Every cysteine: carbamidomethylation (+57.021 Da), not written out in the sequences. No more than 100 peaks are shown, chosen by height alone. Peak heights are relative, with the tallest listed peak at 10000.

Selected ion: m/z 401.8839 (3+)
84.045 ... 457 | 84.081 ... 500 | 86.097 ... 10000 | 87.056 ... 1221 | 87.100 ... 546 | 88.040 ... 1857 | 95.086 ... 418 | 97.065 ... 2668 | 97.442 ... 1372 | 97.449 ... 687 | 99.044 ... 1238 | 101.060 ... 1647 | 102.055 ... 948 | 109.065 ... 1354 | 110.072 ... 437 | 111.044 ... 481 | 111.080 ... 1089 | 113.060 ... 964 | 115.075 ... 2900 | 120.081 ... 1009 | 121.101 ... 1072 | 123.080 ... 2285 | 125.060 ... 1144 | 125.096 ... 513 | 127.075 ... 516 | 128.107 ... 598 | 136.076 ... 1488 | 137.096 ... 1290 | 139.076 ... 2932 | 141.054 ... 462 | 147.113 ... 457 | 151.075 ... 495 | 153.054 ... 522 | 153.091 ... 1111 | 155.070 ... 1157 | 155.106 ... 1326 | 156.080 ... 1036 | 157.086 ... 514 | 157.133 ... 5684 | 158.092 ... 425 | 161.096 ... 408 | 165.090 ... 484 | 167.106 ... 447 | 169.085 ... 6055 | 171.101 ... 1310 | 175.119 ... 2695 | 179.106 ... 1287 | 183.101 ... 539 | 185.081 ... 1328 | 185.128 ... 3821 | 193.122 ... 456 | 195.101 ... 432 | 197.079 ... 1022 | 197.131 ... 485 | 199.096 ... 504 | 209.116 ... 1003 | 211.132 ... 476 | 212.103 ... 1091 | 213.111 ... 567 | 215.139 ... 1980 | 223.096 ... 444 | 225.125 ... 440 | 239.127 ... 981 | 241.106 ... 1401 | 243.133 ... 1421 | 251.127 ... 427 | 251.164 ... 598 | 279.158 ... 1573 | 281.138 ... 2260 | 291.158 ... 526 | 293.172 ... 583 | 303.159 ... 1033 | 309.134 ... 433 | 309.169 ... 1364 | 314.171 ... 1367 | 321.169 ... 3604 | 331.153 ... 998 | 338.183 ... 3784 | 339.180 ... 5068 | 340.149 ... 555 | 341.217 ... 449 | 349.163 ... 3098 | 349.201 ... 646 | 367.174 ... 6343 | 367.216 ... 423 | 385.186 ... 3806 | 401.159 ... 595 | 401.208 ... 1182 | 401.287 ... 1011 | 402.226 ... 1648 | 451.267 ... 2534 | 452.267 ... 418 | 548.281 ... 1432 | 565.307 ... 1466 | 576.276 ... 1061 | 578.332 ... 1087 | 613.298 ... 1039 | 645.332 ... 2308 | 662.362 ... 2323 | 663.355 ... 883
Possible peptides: {"ALELDPNLYR": "99%"}
Modified residues: none
Formula: C54H86N14O17
Matched intensity: 31%
Peaks accounted for: Imm-E-H2O 84.045; Imm-L/I 86.097; Imm-N 87.056; Imm-L/I 13C 87.100; Imm-D 88.040; Imm-E 102.055; Imm-Y 136.076; a2 157.133; y1-NH3 158.092; y1 175.119; b2 185.128; b3 314.171; y2 338.183; y3 451.267; y3 13C 452.267; y4-NH3 548.281; y4 565.307; y5-NH3 645.332; y5 662.362

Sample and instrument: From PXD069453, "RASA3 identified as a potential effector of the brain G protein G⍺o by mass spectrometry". Origin (species): Mus musculus. Recorded for this sample: material: whole brain lysate immunoprecipitate; treatment: control IgG IP; extract: gel plug in-gel tryptic digest. Enzyme used for proteolysis: trypsin. How were the spectra acquired? On Q Exactive Plus, using HCD.